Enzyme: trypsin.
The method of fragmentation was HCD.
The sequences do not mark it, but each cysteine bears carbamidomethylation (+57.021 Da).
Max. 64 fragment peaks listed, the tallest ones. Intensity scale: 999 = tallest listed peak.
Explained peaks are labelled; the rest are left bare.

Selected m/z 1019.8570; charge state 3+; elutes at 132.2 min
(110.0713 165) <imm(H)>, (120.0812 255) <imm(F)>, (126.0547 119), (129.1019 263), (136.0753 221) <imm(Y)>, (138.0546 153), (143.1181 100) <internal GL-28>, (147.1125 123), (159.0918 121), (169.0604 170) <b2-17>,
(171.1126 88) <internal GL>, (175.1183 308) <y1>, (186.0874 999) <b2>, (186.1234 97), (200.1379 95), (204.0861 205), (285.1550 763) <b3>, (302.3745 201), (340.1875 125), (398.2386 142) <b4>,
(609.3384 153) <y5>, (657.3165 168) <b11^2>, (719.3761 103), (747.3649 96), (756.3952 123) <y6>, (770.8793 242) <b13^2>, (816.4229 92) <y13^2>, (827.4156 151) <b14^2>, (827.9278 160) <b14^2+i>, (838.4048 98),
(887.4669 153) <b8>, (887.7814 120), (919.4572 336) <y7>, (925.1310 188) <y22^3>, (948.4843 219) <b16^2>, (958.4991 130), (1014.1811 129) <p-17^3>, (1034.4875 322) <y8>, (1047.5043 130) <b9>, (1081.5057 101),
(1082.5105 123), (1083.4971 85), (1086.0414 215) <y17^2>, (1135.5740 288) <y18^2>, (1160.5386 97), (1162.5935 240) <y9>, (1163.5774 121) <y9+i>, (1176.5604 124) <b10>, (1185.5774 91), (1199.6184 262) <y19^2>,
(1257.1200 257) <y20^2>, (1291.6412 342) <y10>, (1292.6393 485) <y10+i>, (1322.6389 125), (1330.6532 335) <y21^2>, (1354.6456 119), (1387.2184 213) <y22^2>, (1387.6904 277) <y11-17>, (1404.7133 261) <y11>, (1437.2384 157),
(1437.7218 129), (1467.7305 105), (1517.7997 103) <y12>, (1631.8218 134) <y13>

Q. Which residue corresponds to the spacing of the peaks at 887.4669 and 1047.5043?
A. The interval measures 160.0374 and matches cysteine (C) with carbamidomethylation, residue mass 160.0306.

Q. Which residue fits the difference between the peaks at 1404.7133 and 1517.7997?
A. The separation is 113.0864, consistent with leucine or isoleucine (L/I) at residue mass 113.0841.

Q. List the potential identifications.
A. GQVLFDKVCEHLNLLEKDYFGLTYR
Assignment confidence: firm